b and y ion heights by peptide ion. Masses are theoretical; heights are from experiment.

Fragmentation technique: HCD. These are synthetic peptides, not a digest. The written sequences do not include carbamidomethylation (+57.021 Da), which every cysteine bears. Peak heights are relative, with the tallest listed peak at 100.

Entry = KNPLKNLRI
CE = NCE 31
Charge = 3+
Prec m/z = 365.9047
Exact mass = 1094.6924
mz	Rel. Int.	Annotation
132.1019	6	y1
243.1452	11	b2
288.2030	34	y2
322.2161	6	y5++
340.1979	9	b3
378.7581	3	y6++
401.2871	39	y3
427.2845	28	y7++
453.2820	10	b4
484.3060	5	y8++
515.3300	100	y4
581.3770	2	b5
643.4250	72	y5
756.5090	27	y6
853.5618	3	y7

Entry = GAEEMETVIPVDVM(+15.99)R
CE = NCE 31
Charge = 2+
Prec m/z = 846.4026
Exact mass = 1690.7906
mz	Rel. Int.	Annotation
129.0659	7	b2
175.1190	5	y1
258.1085	12	b3
322.1544	3	y2
387.1510	15	b4
421.2228	11	y3
518.1915	9	b5
536.2497	5	y4
635.3181	1	y5
647.2341	5	b6
732.3709	100	y6
748.2818	7	b7
845.4550	44	y7
847.3502	5	b8
944.5234	15	y8
960.4343	1	b9
1045.5710	18	y9
1174.6136	13	y10
1305.6542	5	y11

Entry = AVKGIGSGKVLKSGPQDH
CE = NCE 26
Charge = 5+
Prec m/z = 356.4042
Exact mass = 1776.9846
mz	Rel. Int.	Annotation
156.0768	70	y1
171.1128	30	b2
248.6112	29	y4++
271.1037	29	y2
277.1219	7	y5++
299.2078	7	b3
320.6379	12	y6++
327.5102	2	y9+++
356.2292	100	b4
384.6854	30	y7++
389.2156	20	y11+++
399.1623	11	y3
418.2263	38	y12+++
437.2335	98	y13+++
441.2274	33	y8++
469.3133	3	b5
474.9282	6	y14+++
490.7616	35	y9++
493.9353	47	y15+++
496.2150	29	y4
536.6337	46	y16+++
553.2365	33	y5
554.8091	5	y10++
583.3198	14	y11++
626.8359	8	y12++
640.2686	74	y6
655.3466	76	y13++
711.8886	2	y14++
740.3994	9	y15++
768.3635	16	y7
798.4832	1	b9
881.4476	10	y8
980.5160	5	y9

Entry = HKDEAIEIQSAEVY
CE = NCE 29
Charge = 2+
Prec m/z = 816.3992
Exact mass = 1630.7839
mz	Rel. Int.	Annotation
182.0812	38	y1
266.1612	10	b2
281.1496	37	y2
381.1881	6	b3
412.2009	15	b7++
468.7429	18	b8++
510.2307	6	b4
532.7722	35	b9++
576.2882	30	b10++
581.2678	19	b5
611.8068	26	b11++
676.3281	100	b12++
694.3519	52	b6
725.8622	27	b13++
823.3945	60	b7
936.4785	55	b8
1064.5371	45	b9
1151.5691	15	b10
1222.6062	13	b11
1351.6488	36	b12

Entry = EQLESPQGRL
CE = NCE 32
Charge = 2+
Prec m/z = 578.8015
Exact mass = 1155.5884
mz	Rel. Int.	Annotation
132.1019	2	y1
258.1085	41	b2
285.6715	10	y5++
329.1876	4	y6++
345.2245	15	y3
371.1925	7	b3
473.2831	7	y4
570.3358	86	y5
657.3679	100	y6
786.4105	85	y7
899.4945	85	y8
1027.5531	2	y9

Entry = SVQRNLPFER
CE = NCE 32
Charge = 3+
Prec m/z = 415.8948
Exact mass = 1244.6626
mz	Rel. Int.	Annotation
175.1190	39	y1
187.1077	13	b2
226.1186	3	y3++
274.6450	11	y4++
293.1588	2	b5++
304.1616	8	y2
315.1663	1	b3
349.7008	2	b6++
451.2299	31	y3
466.2591	5	y7++
471.2674	14	b4
530.2883	50	y8++
548.2827	100	y4
579.8226	6	y9++
585.3104	52	b5
661.3668	3	y5
698.3944	7	b6
775.4097	6	y6

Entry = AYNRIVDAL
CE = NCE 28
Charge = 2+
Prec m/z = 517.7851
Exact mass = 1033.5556
mz	Rel. Int.	Annotation
132.1019	46	y1
203.1390	29	y2
235.1077	10	b2
253.1295	1	b4++
309.6715	1	b5++
318.1660	7	y3
359.2057	1	b6++
416.7192	16	b7++
452.2378	5	b8++
505.2518	15	b4
618.3358	23	b5
686.4196	4	y6
717.4042	47	b6
800.4625	37	y7
832.4312	100	b7
903.4683	73	b8
963.5258	4	y8

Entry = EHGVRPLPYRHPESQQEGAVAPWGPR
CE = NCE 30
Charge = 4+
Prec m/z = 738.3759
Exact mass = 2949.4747
mz	Rel. Int.	Annotation
175.1190	4	y1
212.1030	1	b4++
226.1224	3	b6+++
258.1399	1	y4++
267.1088	7	b2
306.6663	39	y5++
329.1932	11	y3
342.1848	10	y6++
515.2725	11	y4
552.6182	3	b14+++
595.3044	17	b15+++
603.3306	3	b10++
612.3253	100	y5
637.9906	15	b16+++
671.8600	11	b11++
676.3525	1	b6
681.0048	23	b17+++
683.3624	62	y6
689.0048	4	y18+++
700.0120	55	b18+++
723.6910	23	b19+++
756.7138	6	b20+++
782.4308	35	y7
784.9077	11	b13++
828.4237	7	b14++
853.4679	13	y8
892.4530	28	b15++
895.4650	8	y24+++
910.4894	46	y9
956.4822	18	b16++
1021.0035	10	b17++
1039.5320	17	y10
1049.5143	17	b18++
1085.0328	37	b19++
1134.5670	10	b20++
1167.5906	4	y11
1170.0856	8	b21++

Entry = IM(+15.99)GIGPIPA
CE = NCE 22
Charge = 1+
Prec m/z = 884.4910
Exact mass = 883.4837
mz	Rel. Int.	Annotation
187.1077	9	y2
318.1482	1	b3
397.2445	4	y4
431.2323	7	b4
454.2660	17	y5
488.2537	5	b5
567.3501	2	y6
585.3065	7	b6
624.3715	13	y7
698.3906	100	b7
771.4069	2	y8
795.4433	3	b8

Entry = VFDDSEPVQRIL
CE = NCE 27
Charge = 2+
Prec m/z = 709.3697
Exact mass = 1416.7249
mz	Rel. Int.	Annotation
245.1860	3	y2
247.1441	27	b2
362.1711	11	b3
363.2371	3	y6++
401.2871	16	y3
477.1980	10	b4
529.3456	12	y4
564.2300	5	b5
587.2804	12	b10++
628.4141	3	y5
643.8224	3	b11++
659.8355	3	y11++
693.2726	9	b6
725.4669	100	y6
790.3254	1	b7
854.5094	12	y7
889.3938	1	b8
941.5414	15	y8
1017.4524	1	b9
1056.5684	12	y9
1171.5953	41	y10
1173.5535	3	b10
1318.6637	4	y11

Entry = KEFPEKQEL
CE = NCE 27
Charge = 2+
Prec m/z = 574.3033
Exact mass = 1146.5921
mz	Rel. Int.	Annotation
132.1019	9	y1
258.1448	15	b2
261.1445	8	y2
389.2031	9	y3
405.2133	62	b3
444.2347	7	b7++
445.7346	5	y7++
502.2660	10	b4
508.7560	56	b8++
517.2980	16	y4
631.3086	20	b5
646.3406	5	y5
743.3934	100	y6
759.4036	38	b6
887.4622	21	b7
890.4618	84	y7
1016.5048	5	b8
1019.5044	38	y8

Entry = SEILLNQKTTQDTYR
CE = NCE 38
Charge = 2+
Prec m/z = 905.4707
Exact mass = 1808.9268
mz	Rel. Int.	Annotation
175.1190	20	y1
217.0819	100	b2
330.1660	85	b3
338.1823	7	y2
439.2299	44	y3
443.2500	20	b4
506.7565	2	y8++
554.2569	10	y4
556.3341	2	b5
627.8073	4	y10++
682.3155	9	y5
684.3493	4	y11++
740.8914	2	y12++
783.3632	19	y6
797.4334	2	y13++
884.4108	46	y7
1012.5058	31	y8
1140.5643	19	y9
1254.6073	45	y10
1367.6914	27	y11
1480.7754	9	y12